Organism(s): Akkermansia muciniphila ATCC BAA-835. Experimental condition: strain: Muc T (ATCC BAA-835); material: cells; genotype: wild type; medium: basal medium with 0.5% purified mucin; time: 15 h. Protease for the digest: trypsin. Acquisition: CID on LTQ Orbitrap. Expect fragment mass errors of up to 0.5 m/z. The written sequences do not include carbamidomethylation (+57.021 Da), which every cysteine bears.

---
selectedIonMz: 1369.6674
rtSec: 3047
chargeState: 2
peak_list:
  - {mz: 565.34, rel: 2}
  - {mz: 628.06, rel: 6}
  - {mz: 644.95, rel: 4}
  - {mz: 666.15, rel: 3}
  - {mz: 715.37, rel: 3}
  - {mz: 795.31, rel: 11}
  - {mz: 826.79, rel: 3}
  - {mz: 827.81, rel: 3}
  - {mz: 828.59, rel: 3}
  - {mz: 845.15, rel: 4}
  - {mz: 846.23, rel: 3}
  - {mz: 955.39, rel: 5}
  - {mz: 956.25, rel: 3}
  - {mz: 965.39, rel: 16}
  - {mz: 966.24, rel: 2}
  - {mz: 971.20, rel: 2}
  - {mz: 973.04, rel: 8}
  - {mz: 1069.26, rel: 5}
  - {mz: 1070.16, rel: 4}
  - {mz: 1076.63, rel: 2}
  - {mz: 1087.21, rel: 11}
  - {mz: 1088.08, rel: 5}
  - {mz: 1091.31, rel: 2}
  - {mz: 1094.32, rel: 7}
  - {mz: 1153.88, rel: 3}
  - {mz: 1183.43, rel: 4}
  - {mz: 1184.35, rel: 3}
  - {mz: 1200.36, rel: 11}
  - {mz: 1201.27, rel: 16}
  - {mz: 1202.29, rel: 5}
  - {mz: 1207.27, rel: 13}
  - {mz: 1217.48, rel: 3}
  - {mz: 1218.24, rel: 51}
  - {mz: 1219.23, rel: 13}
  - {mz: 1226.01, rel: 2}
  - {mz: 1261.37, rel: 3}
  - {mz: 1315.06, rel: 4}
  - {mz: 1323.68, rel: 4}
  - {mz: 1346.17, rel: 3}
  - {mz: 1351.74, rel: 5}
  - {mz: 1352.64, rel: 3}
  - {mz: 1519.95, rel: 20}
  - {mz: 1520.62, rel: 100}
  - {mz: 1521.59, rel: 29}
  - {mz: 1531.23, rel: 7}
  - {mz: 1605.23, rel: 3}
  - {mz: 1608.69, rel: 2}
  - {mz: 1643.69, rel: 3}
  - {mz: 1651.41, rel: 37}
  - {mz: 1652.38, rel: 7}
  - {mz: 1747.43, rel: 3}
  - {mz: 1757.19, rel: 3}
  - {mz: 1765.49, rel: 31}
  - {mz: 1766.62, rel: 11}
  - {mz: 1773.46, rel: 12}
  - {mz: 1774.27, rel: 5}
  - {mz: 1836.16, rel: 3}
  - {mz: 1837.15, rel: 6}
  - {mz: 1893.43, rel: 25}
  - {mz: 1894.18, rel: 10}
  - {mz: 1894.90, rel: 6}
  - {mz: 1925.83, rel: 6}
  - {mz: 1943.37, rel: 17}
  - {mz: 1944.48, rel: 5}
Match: NGCTLVAEGANMPTDLEGIETYLAAK (90%)
Bond coverage: 10 of 25; Protein match: Glutamate dehydrogenase (Amuc_2051, B2UP90); Residues: 338-363; Organism: Akkermansia muciniphila; Precursor neutral mass: 2737.320 Da
Assignments: 666.15 y6, 795.31 y7, 965.39 y9, 1094.32 y10, 1207.27 y11, 1520.62 y14, 1651.41 y15, 1765.49 y16, 1893.43 y18, 644.95 b6, 845.15 b8, 973.04 b10, 1087.21 b11, 1218.24 b12, 1531.23 b15, 1773.46 b17, 628.06 b6-NH3, 1069.26 b11-H2O, 1200.36 b12-H2O, 1201.27 b12-NH3, 846.23 b8 13C, 966.24 y9 13C, 1088.08 b11 13C, 1202.29 b12-NH3 13C, 1219.23 b12 13C, 1521.59 y14 13C, 1652.38 y15 13C, 1766.62 y16 13C, 1774.27 b17 13C